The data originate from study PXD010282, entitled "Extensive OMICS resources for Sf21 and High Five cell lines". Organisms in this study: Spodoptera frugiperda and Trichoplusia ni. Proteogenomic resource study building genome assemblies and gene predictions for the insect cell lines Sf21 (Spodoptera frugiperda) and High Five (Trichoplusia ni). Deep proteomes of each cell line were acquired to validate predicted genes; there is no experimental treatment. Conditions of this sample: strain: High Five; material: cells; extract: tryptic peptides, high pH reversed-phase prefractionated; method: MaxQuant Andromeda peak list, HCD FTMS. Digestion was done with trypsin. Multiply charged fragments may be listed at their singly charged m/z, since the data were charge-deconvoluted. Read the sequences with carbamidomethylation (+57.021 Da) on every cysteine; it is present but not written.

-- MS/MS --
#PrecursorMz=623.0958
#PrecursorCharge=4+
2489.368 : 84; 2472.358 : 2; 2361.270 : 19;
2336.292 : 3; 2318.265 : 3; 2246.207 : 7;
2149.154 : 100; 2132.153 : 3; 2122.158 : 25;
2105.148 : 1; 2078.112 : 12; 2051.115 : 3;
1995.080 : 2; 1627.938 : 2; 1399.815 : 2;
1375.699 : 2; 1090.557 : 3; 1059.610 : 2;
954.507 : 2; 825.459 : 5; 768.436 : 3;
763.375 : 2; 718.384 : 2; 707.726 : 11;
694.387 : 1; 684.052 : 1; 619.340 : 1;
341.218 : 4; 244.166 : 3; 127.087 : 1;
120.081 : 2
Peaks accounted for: y2 (244.17), y3 (341.22), y13 (1399.82), y15 (1627.94), b7 (763.38), b10 (1090.56), b12 (1375.70), b19 (2078.11), b20 (2149.15), b21 (2246.21), y21-17 (2318.27), b20-17 (2132.15), a2 (127.09), precursor (2489.37)
Interpretation: GPPREPEVVEERPPLRAPAAPPK 90%
Mods: none
Formula: C111H181N33O32
Bond coverage: 7 of 22
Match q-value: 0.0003
Taxon: Trichoplusia ni
Neutral mass: 2488.354 Da